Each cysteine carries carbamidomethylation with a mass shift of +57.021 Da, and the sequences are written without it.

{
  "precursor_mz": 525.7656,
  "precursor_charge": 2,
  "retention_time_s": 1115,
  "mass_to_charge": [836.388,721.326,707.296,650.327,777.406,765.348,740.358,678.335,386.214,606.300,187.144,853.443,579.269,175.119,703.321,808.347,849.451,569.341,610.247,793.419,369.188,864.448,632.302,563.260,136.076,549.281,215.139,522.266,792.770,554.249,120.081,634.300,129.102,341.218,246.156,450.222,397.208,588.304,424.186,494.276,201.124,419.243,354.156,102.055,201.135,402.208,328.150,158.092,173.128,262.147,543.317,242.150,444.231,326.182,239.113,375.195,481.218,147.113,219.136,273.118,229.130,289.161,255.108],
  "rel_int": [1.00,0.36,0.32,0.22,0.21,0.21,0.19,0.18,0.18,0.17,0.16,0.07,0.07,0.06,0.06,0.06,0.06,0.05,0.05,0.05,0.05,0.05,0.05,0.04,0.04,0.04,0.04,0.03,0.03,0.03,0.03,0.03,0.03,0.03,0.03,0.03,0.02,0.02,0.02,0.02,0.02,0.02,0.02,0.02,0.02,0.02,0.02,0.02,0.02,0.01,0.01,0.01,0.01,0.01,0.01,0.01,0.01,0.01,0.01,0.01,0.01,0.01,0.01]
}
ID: TIADQFEAR, 99%
PTMs: none
Molecular formula: C45H71N13O16
Calculated mass: 1049.5142 Da
Cleavages seen: 7 of 8
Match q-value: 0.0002
Taxon: Chlamydomonas reinhardtii
Peak assignments:
175.119	y1
246.156	y2
375.195	y3
522.266	y4
650.327	y5
765.348	y6
836.388	y7
215.139	b2
158.092	y1-NH3
229.130	y2-NH3
187.144	a2
102.055	immonium E
120.081	immonium F

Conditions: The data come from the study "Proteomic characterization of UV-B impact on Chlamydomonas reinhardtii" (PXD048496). The sample was sourced from Chlamydomonas reinhardtii. Cleavage enzyme: trypsin. Acquisition was done on Q Exactive HF.